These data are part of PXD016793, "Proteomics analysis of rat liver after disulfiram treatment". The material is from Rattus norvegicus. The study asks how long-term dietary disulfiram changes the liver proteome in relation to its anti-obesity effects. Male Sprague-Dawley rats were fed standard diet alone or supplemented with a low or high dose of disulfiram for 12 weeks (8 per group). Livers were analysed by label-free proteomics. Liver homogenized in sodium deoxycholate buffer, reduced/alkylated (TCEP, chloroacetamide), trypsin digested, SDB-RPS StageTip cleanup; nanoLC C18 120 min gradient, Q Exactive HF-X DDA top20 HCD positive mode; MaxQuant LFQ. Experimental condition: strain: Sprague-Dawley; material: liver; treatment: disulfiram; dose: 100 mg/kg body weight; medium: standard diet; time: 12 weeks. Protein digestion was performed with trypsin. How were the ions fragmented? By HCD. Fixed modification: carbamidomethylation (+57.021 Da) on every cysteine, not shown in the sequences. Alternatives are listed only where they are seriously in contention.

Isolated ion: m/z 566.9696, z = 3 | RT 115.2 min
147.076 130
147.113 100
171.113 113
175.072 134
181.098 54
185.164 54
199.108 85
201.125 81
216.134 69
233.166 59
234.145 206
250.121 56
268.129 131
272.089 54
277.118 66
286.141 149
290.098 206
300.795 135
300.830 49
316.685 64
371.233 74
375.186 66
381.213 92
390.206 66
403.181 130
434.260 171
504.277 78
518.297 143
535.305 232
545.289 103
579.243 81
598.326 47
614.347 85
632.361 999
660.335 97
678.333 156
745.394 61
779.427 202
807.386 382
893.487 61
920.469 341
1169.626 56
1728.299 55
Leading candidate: SSDLKFEIFPTSISK
Conf.: 99%
Chemical formula: C78H123N17O25
Precursor error: -0.4 ppm
Intensity explained: 81%
Bonds covered: 10 of 14
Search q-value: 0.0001
Species: Rattus norvegicus
Measured neutral mass: 1697.887 Da
Stretches of unproven order: K5-E7, S12-I13
Fragment annotation:
m/z 147.076: a2
m/z 147.113: y1
m/z 171.113: PT-CO internal
m/z 175.072: b2
m/z 181.098: PT-H2O internal
m/z 199.108: PT internal
m/z 201.125: SI internal
m/z 216.134: y2-H2O
m/z 234.145: y2
m/z 268.129: PTS-H2O internal
m/z 272.089: b3-H2O
m/z 277.118: FE internal
m/z 286.141: PTS internal
m/z 290.098: b3
m/z 316.685: y6²⁺
m/z 375.186: a4
m/z 381.213: y7-H2O²⁺
m/z 403.181: b4
m/z 434.260: y4
m/z 504.277: DLKF internal
m/z 518.297: LKFE internal
m/z 535.305: y5
m/z 614.347: y6-H2O
m/z 632.361: y6
m/z 660.335: b6-H2O
m/z 779.427: y7
m/z 807.386: b7
m/z 920.469: b8